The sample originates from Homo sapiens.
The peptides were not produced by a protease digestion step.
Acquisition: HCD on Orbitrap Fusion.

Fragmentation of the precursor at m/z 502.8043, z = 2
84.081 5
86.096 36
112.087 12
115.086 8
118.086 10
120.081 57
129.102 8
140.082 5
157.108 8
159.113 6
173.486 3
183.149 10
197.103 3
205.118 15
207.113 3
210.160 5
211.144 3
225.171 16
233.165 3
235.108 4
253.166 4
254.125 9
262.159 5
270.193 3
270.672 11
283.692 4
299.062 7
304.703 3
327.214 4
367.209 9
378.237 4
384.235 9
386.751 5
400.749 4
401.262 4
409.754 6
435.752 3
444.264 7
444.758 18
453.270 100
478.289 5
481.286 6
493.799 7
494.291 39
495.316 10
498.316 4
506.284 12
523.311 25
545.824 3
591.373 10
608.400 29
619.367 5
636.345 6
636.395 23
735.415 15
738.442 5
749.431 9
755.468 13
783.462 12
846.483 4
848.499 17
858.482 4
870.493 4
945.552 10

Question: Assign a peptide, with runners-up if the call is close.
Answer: RLGGRLFSV (prob. 99%)

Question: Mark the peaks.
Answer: 86.096: immonium L/I, 112.087: immonium R-NH3, 118.086: y1+, 120.081: immonium F, 205.118: y2+, 207.113: int(FS-CO), 235.108: int(FS), 253.166: b2-NH3+, 262.159: b5-NH3++, 270.193: b2+, 270.672: b5++, 327.214: b3+, 367.209: b4-NH3+, 384.235: b4+, 400.749: b7++, 435.752: b8-NH3++, 444.264: b8++, 493.799: prec-H2O++, 494.291: prec-NH3++, 523.311: b5-NH3+, 636.395: b6-NH3+, 735.415: y7+, 783.462: b7-NH3+, 848.499: y8+, 870.493: b8-NH3+

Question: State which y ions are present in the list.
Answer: y1, y2, y7 and y8.

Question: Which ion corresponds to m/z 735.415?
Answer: The ion at m/z 735.415 is y7+, corresponding to the last 7 residues (GGRLFSV), charge 1+.